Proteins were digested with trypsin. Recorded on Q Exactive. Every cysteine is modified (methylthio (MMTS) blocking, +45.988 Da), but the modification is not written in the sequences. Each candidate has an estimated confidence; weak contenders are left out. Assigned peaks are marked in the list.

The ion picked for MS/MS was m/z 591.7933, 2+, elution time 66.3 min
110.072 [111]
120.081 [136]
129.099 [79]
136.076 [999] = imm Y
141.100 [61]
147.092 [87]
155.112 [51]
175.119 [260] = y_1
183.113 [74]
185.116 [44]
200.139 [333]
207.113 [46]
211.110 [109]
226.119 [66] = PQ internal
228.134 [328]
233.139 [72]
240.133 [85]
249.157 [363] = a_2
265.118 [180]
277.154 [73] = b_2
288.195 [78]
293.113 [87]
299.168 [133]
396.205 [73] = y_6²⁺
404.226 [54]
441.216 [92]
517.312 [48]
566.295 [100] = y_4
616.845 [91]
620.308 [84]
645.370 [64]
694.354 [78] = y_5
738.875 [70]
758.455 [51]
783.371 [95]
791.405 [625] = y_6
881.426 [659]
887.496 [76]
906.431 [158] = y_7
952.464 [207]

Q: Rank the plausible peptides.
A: YLDPQYIDR (very high)

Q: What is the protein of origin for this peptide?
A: Dynactin subunit 3 (DCTN3, A0A8V0Y2J9), residues 66 to 74; the same sequence is also encoded elsewhere (other genes: 1).

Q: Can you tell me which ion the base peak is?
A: m/z 136.076 is due to imm Y, that is, the immonium ion of tyrosine.

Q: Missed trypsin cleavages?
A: None.

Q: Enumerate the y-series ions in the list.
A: y1, y4, y5, y6 and y7.